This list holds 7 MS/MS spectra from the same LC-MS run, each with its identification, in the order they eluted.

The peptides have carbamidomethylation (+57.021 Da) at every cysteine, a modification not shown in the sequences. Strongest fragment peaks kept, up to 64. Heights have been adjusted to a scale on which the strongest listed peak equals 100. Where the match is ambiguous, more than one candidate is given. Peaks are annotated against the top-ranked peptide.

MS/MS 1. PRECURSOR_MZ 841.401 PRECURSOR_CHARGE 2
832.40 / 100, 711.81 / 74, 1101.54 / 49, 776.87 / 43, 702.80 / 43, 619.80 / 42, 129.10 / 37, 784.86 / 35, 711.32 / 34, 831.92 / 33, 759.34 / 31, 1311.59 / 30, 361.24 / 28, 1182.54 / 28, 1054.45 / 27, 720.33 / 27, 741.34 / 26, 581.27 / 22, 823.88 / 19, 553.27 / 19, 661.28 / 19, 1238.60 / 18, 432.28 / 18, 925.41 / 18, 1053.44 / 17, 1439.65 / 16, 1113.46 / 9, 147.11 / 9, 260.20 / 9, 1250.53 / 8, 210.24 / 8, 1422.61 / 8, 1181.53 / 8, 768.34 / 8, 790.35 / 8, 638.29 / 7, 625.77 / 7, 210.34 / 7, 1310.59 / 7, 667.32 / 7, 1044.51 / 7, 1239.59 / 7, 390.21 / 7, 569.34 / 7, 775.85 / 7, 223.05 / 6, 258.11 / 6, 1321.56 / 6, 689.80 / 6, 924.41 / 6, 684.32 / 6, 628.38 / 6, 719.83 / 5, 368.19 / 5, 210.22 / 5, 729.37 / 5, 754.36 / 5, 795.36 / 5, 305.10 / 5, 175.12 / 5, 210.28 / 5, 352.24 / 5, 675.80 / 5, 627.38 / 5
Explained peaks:
147.11 → y1 +K
260.20 → y2 +L
361.24 → y3 +T
432.28 → y4 +A
569.34 → y5 +H
729.37 → y6 +C
1044.51 → y9 +SDI
1101.54 → y10 +G
1238.60 → y11 +H
619.80 → y11^2+
684.32 → y12^2+ +E
741.34 → y13^2+ +N
784.86 → y14^2+ +S
581.27 → b5
638.29 → b6 +G
1113.46 → b10
1250.53 → b11 +H
625.77 → b11^2+
1321.56 → b12 +A
661.28 → b12^2+
1422.61 → b13 +T
711.81 → b13^2+
768.34 → b14^2+ +L
129.10 → y1-18
675.80 → y12-17^2+
775.85 → y14-18^2+
702.80 → b13-18^2+
759.34 → b14-18^2+
553.27 → a5
832.40 → parent-18^2+
What it could be: {"ISNEHGSDICHATLK": 0.99}
Intensity explained: 61%

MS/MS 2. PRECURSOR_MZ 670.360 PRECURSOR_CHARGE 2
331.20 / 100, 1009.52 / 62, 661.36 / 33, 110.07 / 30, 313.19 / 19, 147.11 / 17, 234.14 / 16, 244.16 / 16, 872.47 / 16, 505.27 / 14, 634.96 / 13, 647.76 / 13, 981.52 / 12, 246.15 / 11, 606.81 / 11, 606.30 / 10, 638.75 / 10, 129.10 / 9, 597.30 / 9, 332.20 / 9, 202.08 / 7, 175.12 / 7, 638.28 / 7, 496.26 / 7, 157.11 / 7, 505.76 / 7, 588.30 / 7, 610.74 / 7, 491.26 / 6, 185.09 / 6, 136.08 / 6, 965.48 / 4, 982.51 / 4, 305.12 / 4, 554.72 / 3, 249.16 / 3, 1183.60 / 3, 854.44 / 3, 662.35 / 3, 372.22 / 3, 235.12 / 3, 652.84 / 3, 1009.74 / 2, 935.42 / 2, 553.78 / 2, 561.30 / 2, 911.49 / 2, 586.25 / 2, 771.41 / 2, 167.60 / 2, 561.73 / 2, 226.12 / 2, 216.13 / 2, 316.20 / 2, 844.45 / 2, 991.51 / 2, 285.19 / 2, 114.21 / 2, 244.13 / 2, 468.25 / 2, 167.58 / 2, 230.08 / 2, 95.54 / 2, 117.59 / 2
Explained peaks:
147.11 → y1 +K
234.14 → y2 +S
331.20 → y3 +P
468.25 → y4 +H
1183.60 → y11
771.41 → b7
872.47 → b8 +T
1009.52 → b9 +H
505.27 → b9^2+
553.78 → b10^2+ +P
597.30 → b11^2+ +S
129.10 → y1-18
216.13 → y2-18
313.19 → y3-18
854.44 → b8-18
991.51 → b9-18
496.26 → b9-18^2+
588.30 → b11-18^2+
981.52 → a9
661.36 → parent-18^2+
185.09 → PS internal
235.12 → HP internal
110.07 → imm H
What it could be: {"RPLEGAFTHPSK": 0.99}
Intensity explained: 64%

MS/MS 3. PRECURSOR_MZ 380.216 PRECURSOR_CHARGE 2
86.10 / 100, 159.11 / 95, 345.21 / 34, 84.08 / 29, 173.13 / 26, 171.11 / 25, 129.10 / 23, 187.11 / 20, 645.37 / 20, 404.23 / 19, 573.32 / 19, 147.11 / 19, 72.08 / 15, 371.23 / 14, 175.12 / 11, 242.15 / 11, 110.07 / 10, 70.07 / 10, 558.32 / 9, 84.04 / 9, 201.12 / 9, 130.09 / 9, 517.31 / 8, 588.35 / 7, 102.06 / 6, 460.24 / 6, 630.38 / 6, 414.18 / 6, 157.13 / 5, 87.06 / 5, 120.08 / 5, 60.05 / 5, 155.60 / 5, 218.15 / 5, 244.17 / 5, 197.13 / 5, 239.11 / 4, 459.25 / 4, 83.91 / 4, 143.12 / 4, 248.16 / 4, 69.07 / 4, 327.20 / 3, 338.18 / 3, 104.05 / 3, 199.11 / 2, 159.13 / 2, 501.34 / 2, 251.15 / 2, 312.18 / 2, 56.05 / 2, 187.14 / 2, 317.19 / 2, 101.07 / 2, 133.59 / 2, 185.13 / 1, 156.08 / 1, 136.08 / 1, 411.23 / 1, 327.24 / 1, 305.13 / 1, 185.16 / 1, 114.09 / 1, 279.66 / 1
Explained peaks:
147.11 → y1 +K
248.16 → y2 +T
345.21 → y3 +P
460.24 → y4 +D
573.32 → y5 +I
187.11 → b2 +SV
129.10 → y1-18
130.09 → y1-17
327.20 → y3-18
60.05 → a1
159.11 → a2
171.11 → PT-28 internal
199.11 → PT internal
70.07 → imm P
72.08 → imm V
84.08 → imm K-17
86.10 → imm L/I
What it could be: {"SVIDPTK": 0.85}
Intensity explained: 62%

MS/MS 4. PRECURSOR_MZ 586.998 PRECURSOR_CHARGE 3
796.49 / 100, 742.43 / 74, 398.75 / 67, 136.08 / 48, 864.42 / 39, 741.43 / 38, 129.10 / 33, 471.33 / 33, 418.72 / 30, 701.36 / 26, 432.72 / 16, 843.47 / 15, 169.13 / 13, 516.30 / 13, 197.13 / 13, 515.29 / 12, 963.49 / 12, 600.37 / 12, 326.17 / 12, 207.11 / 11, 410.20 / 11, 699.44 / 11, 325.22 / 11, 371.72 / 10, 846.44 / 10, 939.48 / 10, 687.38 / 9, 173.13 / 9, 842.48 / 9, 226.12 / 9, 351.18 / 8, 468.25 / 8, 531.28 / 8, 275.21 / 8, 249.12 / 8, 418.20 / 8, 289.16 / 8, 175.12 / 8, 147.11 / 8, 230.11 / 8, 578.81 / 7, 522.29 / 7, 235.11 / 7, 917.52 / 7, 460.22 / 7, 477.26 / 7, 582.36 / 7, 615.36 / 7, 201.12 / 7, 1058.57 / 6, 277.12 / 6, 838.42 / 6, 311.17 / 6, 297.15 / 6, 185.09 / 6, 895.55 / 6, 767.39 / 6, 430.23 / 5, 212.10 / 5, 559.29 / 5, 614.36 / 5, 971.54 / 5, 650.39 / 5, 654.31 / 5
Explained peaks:
147.11 → y1 +K
275.21 → y2 +K
471.33 → y4 +PV
600.37 → y5 +E
699.44 → y6 +V
796.49 → y7 +P
398.75 → y7^2+
895.55 → y8 +V
277.12 → b2 +FE
701.36 → b6
351.18 → b6^2+
864.42 → b7 +Y
432.72 → b7^2+
963.49 → b8 +V
129.10 → y1-18
582.36 → y5-18
249.12 → a2
169.13 → VP-28 internal
197.13 → VP internal
207.11 → AY-28 internal
226.12 → PQ internal
235.11 → AY internal
297.15 → PQA internal
325.22 → PVK internal
326.17 → PVE internal
460.22 → PQAY internal
559.29 → PQAYV internal
650.39 → PVEPVK internal
136.08 → imm Y
What it could be: {"FEKPQAYVPVEPVKK": 0.99}
Intensity explained: 58%

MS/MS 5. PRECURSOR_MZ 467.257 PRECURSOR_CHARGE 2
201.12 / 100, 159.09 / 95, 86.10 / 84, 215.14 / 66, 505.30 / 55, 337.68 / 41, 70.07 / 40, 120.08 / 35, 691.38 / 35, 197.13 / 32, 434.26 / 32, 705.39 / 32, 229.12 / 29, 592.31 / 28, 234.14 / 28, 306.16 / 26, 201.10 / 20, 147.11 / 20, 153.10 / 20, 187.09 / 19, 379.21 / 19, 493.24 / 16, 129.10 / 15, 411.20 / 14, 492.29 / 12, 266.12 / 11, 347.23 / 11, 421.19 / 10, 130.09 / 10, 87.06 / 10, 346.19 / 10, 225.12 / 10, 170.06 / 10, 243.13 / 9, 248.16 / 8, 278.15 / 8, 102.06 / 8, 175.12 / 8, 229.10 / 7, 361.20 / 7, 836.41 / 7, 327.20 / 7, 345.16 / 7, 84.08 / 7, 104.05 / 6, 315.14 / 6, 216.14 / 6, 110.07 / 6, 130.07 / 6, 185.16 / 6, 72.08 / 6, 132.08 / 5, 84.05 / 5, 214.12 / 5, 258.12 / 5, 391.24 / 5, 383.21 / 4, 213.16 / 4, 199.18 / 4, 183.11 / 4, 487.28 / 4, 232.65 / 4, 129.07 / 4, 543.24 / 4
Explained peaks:
147.11 → y1 +K
248.16 → y2 +T
379.21 → y3 +M
493.24 → y4 +N
592.31 → y5 +V
705.39 → y6 +I
229.12 → b2 +DL
129.10 → y1-18
130.09 → y1-17
361.20 → y3-18
201.12 → a2
327.20 → IVN internal
345.16 → VNM internal
72.08 → imm V
84.08 → imm K-17
86.10 → imm L/I
87.06 → imm N
104.05 → imm M
What it could be: {"DLIVNMTK": 0.95}
Intensity explained: 35%
Looks chimeric with: ELWASLSK, 2+, precursor 467.26. Ions: y2 234.14, b2 243.13, y3 347.23, y4 434.26, y5 505.30, y6 691.38

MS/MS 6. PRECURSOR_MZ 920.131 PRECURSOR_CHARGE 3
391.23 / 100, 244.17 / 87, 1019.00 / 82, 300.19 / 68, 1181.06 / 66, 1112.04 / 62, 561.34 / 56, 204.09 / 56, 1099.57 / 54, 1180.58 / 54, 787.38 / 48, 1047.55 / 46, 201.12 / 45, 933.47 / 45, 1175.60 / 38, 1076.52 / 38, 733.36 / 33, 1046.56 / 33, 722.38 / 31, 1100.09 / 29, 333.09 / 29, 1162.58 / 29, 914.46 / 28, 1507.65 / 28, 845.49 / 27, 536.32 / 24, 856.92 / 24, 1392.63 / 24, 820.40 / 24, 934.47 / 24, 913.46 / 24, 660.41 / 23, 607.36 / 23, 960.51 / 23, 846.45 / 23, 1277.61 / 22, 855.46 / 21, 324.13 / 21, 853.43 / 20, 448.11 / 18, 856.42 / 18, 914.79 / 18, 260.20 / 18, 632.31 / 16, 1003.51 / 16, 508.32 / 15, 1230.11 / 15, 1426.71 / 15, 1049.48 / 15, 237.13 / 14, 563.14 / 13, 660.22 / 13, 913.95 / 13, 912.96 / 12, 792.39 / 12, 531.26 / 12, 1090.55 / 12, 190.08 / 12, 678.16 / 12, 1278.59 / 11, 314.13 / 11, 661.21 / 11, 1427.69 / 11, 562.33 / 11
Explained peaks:
531.26 → y6
632.31 → y7 +T
733.36 → y8 +T
846.45 → y9 +L
933.47 → y10 +S
1046.56 → y11 +L
1175.60 → y12 +E
1426.71 → y15 +GGH
855.46 → y18^2+ +LGL
912.96 → y19^2+ +D
1019.00 → y21^2+ +PD
1076.52 → y22^2+ +D
1112.04 → y23^2+ +A
1180.58 → y24^2+ +H
1230.11 → y25^2+ +V
820.40 → y25^3+
853.43 → y26^3+ +V
201.12 → b2 +TV
300.19 → b3 +V
536.32 → b5 +VH
607.36 → b6 +A
722.38 → b7 +D
934.47 → b9 +PD
1049.48 → b10 +D
1162.58 → b11 +L
792.39 → b16^2+
856.92 → b17^2+ +E
913.46 → b18^2+ +L
508.32 → a5
914.46 → parent-17^3+
237.13 → VH internal
324.13 → HAD internal
What it could be: {"TVVVHADPDDLGLGGHELSLTTGNAGGR": 0.99}
Intensity explained: 50%

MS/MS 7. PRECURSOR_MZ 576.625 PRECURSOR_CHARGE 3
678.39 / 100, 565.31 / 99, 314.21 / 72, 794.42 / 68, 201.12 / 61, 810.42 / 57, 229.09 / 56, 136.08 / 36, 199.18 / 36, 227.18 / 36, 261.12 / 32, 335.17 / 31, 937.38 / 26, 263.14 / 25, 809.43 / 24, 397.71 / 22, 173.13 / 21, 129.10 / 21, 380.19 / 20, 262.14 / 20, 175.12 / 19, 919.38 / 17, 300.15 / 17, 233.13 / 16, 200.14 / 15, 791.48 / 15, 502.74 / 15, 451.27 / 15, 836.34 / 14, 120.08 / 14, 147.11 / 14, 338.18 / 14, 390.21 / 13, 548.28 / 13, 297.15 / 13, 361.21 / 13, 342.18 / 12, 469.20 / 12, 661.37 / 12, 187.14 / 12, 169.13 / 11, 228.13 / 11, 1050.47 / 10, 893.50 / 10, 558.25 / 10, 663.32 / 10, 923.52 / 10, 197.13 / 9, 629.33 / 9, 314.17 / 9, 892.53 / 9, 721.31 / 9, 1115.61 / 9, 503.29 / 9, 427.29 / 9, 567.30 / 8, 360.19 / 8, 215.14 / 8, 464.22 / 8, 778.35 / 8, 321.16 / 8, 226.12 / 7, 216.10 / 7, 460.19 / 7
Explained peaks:
175.12 → y1 +R
338.18 → y2 +Y
451.27 → y3 +L
565.31 → y4 +N
678.39 → y5 +L
791.48 → y6 +L
892.53 → y7 +T
558.25 → b6
721.31 → b7 +Y
836.34 → b8 +D
937.38 → b9 +T
469.20 → b9^2+
1050.47 → b10 +L
321.16 → y2-17
548.28 → y4-17
661.37 → y5-17
297.15 → b4-17
919.38 → b9-18
460.19 → b9-18^2+
136.08 → imm Y
What it could be: {"AGGKDEYDTLLNLYR": 0.99}
Intensity explained: 34%

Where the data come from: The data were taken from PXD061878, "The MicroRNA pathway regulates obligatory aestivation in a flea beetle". Species of origin: Psylliodes chrysocephalus. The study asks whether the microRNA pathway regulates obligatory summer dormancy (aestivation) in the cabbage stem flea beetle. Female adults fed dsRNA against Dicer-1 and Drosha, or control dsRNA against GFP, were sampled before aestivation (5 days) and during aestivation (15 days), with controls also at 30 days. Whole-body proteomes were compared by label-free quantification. Proteolysis was carried out with trypsin. For these measurements the instrument was Q Exactive and fragmentation was done by HCD.